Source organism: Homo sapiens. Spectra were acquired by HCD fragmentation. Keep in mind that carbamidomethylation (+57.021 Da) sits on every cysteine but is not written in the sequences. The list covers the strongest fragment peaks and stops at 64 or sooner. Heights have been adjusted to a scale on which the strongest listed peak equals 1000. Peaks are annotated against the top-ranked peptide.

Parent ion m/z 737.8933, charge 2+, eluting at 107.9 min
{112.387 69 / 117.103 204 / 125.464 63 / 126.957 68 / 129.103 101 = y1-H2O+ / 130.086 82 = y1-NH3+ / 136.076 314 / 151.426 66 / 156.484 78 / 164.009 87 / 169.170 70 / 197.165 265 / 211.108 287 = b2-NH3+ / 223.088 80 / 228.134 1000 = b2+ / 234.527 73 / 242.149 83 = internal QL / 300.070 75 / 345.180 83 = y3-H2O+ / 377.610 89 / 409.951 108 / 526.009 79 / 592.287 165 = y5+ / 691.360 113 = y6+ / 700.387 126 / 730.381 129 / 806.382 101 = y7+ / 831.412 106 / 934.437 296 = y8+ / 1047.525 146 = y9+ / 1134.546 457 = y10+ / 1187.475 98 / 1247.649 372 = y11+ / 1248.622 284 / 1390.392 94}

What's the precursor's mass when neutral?
1473.772 Da, obtained as 2 × (m/z − 1.00728).

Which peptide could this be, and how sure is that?
VQLSIQDVTQESK, probability 99%

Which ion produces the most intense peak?
The signal at m/z 228.134 corresponds to b2+, namely the first 2 residues (VQ), charge 1+.